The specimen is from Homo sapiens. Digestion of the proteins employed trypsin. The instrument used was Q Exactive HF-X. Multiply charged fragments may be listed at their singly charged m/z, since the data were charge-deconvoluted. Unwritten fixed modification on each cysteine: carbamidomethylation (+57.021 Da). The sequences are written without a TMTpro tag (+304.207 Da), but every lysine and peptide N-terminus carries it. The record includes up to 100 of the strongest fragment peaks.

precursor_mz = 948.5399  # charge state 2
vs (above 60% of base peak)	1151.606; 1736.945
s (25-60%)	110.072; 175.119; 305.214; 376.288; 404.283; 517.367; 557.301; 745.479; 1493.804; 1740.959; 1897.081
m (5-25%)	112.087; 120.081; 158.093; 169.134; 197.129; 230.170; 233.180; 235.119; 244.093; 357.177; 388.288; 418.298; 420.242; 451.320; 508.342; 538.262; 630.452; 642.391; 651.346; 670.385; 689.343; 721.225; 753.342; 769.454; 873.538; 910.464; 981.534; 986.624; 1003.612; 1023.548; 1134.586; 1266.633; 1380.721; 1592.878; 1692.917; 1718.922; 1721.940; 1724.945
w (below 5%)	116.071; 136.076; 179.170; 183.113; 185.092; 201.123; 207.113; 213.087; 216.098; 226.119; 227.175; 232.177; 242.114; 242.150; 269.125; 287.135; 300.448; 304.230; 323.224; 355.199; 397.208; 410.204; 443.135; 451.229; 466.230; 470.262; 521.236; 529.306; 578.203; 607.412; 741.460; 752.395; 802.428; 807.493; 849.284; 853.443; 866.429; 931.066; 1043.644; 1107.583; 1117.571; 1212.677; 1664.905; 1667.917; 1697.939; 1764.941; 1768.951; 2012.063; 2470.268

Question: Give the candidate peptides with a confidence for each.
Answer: VLLDQLGTTISFER 0.99

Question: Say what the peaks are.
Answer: 112.087 -> imm. R-NH3, 120.081 -> imm. F, 158.093 -> y1-NH3, 175.119 -> y1, 287.135 -> y2-NH3, 305.214 -> tag ion, 357.177 -> int LDQ, 376.288 -> a1, 404.283 -> b1, 451.229 -> y3, 470.262 -> int LLDQ, 517.367 -> b2, 521.236 -> y4-NH3, 538.262 -> y4, 630.452 -> b3, 651.346 -> y5, 745.479 -> b4, 752.395 -> y6, 853.443 -> y7, 873.538 -> b5, 910.464 -> y8, 986.624 -> b6, 1023.548 -> y9, 1043.644 -> b7, 1134.586 -> y10-NH3, 1151.606 -> y10, 1266.633 -> y11

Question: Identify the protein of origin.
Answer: Apolipoprotein B-100 (APOB, P04114), residues 2296 to 2309.

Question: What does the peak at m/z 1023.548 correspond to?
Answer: The m/z 1023.548 peak is y9, meaning the last 9 residues (LGTTISFER), charge 1+.